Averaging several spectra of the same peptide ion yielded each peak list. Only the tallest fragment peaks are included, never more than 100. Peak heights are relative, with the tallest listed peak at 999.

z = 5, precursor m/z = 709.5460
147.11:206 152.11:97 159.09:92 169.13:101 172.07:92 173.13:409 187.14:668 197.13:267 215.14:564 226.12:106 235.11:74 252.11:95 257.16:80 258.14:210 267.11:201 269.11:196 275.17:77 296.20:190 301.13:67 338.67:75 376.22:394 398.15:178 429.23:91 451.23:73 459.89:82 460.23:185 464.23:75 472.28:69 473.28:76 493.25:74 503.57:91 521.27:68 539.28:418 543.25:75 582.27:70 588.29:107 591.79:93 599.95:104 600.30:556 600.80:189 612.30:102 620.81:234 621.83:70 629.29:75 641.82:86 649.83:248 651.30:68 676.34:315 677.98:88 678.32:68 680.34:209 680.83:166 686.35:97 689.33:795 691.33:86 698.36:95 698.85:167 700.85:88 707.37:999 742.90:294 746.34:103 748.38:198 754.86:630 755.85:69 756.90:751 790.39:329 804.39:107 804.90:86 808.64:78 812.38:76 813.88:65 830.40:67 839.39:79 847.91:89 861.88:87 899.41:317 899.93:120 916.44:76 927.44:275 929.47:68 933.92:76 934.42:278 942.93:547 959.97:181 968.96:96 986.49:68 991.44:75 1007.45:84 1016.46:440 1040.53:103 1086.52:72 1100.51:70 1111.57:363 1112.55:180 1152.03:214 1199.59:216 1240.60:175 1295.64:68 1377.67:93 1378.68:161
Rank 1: LTVDKSRWQQGNVFSCSVMHEALHNHYTQK (confidence 0.99)
PTMs: none; Calculated monoisotopic mass: 3542.6936 Da; Matched intensity: 75%; Bond coverage: 21 of 29; Order not fixed by the main ion series: L1-T2, V3-D4, K5-Q10, G11-N12
Marked peaks:
147.11 y1
159.09 imm W
172.07 internal-GN
187.14 a2
197.13 b2-H2O
215.14 b2
226.12 y5³⁺
235.11 internal-FS
252.11 internal-HN
257.16 y2-H2O
258.14 y2-NH3
267.11 internal-HE
269.11 internal-MH
275.17 y2
296.20 b3-H2O
301.13 internal-HY
338.67 y5²⁺
376.22 y3
398.15 internal-MHE
429.23 b4
451.23 internal-HEAL
459.89 y11³⁺
464.23 y7²⁺
503.57 y12³⁺
521.27 y4-H2O
539.28 y4
599.95 y15³⁺
612.30 y10-NH3²⁺
620.81 y10²⁺
621.83 b10²⁺
641.82 b11-NH3²⁺
676.34 y5
677.98 y17³⁺
678.32 y17³⁺+i
680.34 y11-H2O²⁺
680.83 y11-NH3²⁺
689.33 y11²⁺
698.36 b12-H2O²⁺
698.85 b12-NH3²⁺
707.37 b12²⁺
746.34 y12-NH3²⁺
748.38 b13-NH3²⁺
754.86 y12²⁺
756.90 b13²⁺
790.39 y6
804.39 y13²⁺
804.90 y13²⁺+i
839.39 y14-NH3²⁺
847.91 y14²⁺
899.41 y15²⁺
916.44 b16-H2O²⁺
927.44 y7
933.92 y16-H2O²⁺
934.42 y16-NH3²⁺
942.93 y16²⁺
959.97 b17-H2O²⁺
968.96 b17²⁺
1007.45 y17-H2O²⁺
1016.46 y17²⁺
1040.53 y8
1111.57 y9
1112.55 y9+i
1240.60 y10
1377.67 y11

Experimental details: The data were collected using HCD fragmentation.